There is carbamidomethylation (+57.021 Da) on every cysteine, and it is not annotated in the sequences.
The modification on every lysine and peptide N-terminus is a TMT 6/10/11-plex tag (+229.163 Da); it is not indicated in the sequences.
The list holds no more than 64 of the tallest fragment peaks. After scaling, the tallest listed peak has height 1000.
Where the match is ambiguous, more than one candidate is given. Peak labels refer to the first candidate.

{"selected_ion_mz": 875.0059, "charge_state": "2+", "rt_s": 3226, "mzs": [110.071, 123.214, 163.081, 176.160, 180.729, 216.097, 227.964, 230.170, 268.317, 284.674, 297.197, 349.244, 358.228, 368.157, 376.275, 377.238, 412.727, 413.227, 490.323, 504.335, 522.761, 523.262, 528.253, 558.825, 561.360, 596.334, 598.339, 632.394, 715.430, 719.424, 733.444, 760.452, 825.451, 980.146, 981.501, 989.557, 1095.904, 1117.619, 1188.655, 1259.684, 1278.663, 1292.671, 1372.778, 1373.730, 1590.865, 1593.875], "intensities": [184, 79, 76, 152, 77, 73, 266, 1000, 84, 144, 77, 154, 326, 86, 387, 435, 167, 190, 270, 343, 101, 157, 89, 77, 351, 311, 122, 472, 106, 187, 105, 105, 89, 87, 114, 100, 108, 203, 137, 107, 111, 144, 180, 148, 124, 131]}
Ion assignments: 376.275: y1 +K | 504.335: y2 +Q | 760.452: y4 +QQ | 1188.655: y8 | 1259.684: y9 +A | 1372.778: y10 +I | 377.238: b1 +F | 490.323: b2 +I | 561.360: b3 +A | 632.394: b4 +A | 733.444: b5 +T | 989.557: b7 +QQ | 1117.619: b8 +Q | 1373.730: b10 +QQ | 715.430: b5-18 | 349.244: a1 | 230.170: intact tag
Putative IDs:
1) FIAATQQQQQK - almost certain
Modified residues: only the fixed ones; Elemental formula: C72[13C]8H131N19[15N]2O22; Monoisotopic mass: 1747.9987 Da; Intensity explained: 54%; Backbone bonds with an ion: 9 of 10; Measured neutral mass: 1747.997 Da; Order not fixed by the main ion series: none

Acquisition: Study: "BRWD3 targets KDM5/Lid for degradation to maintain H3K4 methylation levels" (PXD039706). The sample was obtained from Drosophila melanogaster. The sample: material: embryos; time: 18-24 h after egg laying; extract: anti-HA immunoprecipitation; mixed conditions: BRWD3-HA IP and Oregon-R control IP, 3 replicates each. Digested with trypsin. MS2 spectra: HCD, acquired on Orbitrap Fusion.